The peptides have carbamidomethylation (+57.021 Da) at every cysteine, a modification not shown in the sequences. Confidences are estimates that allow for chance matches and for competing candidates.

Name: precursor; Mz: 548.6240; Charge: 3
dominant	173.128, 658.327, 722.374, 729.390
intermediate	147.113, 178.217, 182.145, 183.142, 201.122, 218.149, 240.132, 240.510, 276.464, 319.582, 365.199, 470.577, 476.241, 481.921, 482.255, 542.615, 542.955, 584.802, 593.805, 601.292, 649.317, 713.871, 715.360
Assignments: 147.113 y1, 173.128 a2, 201.122 b2, 218.149 y2, 365.199 y6++, 481.921 y12+++, 482.255 y12+++ isotope, 542.615 prec-H2O+++, 542.955 prec-NH3+++, 584.802 y10-H2O++, 593.805 y10++, 649.317 y11-H2O++, 658.327 y11++, 713.871 b12++, 722.374 y12++, 729.390 y6
Hits:
#1 TVKEEAEKPEREAK (prob. 90%)
Molecular formula: C69H118N20O26
Monoisotopic mass: 1642.8526 Da
Precursor error: -1.5 ppm
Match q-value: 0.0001
Precursor neutral mass: 1642.850 Da

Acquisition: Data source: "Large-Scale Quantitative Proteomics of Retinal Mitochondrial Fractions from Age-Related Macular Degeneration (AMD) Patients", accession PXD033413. The sample was taken from Homo sapiens. Sample details: material: retinal pigment epithelium, organelle-enriched fraction; clinical group: early AMD (Minnesota Grading System stage 2). The proteins were cleaved with trypsin. Instrument: Orbitrap Fusion Lumos.